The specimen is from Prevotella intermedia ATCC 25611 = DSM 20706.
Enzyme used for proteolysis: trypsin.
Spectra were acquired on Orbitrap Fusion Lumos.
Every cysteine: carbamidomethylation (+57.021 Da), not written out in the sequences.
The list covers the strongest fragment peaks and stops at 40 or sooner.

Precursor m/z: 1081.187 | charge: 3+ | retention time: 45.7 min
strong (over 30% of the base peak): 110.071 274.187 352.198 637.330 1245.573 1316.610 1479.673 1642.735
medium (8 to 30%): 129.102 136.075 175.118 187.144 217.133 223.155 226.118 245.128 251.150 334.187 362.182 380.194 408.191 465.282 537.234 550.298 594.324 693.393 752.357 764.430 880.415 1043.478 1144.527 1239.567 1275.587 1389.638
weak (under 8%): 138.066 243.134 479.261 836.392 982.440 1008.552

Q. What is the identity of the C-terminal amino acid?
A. The residue is arginine (R).

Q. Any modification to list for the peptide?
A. No, none.

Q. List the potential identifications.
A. TLHIEVAPFYEGNKYYATTYQDFTDVR
Probability correct: 0.99

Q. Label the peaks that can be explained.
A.
| m/z | ion |
|---|---|
| 110.07 | imm(H) |
| 136.08 | imm(Y) |
| 175.12 | y(1) |
| 187.14 | a(2) |
| 217.13 | PF-CO internal |
| 223.16 | LH-CO internal |
| 243.13 | IE internal |
| 245.13 | PF internal |
| 251.15 | LH internal |
| 274.19 | y(2) |
| 334.19 | b(3)-H2O |
| 352.20 | b(3) |
| 362.18 | HIE-H2O internal |
| 380.19 | HIE internal |
| 408.19 | PFY internal |
| 465.28 | b(4) |
| 479.26 | HIEV internal |
| 537.23 | PFYE internal |
| 594.32 | b(5) |
| 637.33 | y(5) |
| 693.39 | b(6) |
| 752.36 | y(6) |
| 764.43 | b(7) |
| 880.42 | y(7) |
| 1008.55 | b(9) |
| 1043.48 | y(8) |
| 1144.53 | y(9) |
| 1239.57 | y(20)++ |
| 1245.57 | y(10) |
| 1316.61 | y(11) |
| 1479.67 | y(12) |
| 1642.74 | y(13) |